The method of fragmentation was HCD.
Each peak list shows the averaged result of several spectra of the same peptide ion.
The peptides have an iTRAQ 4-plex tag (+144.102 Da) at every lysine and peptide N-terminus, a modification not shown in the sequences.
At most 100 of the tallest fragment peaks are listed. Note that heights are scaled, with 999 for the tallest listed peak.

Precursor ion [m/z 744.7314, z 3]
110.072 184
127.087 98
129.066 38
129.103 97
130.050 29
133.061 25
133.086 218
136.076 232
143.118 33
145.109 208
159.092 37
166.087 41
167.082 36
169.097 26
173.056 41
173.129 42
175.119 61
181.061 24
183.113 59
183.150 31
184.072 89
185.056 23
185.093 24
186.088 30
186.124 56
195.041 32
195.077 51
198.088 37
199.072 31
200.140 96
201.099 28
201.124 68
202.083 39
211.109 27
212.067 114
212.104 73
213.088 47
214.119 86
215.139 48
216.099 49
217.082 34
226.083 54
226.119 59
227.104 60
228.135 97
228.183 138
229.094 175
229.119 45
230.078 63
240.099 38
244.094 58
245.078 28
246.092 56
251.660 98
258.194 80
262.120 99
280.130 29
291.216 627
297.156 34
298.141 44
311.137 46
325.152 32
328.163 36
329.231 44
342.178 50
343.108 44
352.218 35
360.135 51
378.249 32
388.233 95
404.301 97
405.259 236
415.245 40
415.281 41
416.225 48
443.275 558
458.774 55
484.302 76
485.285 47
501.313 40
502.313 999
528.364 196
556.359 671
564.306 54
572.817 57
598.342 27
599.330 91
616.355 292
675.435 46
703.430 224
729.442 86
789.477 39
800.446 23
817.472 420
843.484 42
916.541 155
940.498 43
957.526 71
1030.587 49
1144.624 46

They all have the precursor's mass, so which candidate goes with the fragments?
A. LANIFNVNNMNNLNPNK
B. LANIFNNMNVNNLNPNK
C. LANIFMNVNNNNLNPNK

(A)

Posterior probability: 99%
Matched peaks: cleaved tag 145.109 | int. AN 186.088 | int. NV-CO 186.124 | int. NI-CO 200.140 | int. NN-CO 201.099 | int. NP 212.104 | int. NV 214.119 | int. NI 228.135 | int. NN 229.094 | int. NM 246.092 | y3(2+) 251.660 | b1 258.194 | int. FN 262.120 | y1 291.216 | int. NVN 328.163 | b2 329.231 | int. NNL 342.178 | int. NNM 360.135 | y2-NH3 388.233 | y2 405.259 | a3 415.281 | b3 443.275 | y3-H2O 484.302 | y3-NH3 485.285 | y3 502.313 | a4 528.364 | b4 556.359 | y4-H2O 598.342 | y4-NH3 599.330 | y4 616.355 | a5 675.435 | b5 703.430 | y5 729.442 | a6 789.477 | b6-NH3 800.446 | b6 817.472 | y6 843.484 | b7 916.541 | y7-NH3 940.498 | y7 957.526 | b8 1030.587 | b9 1144.624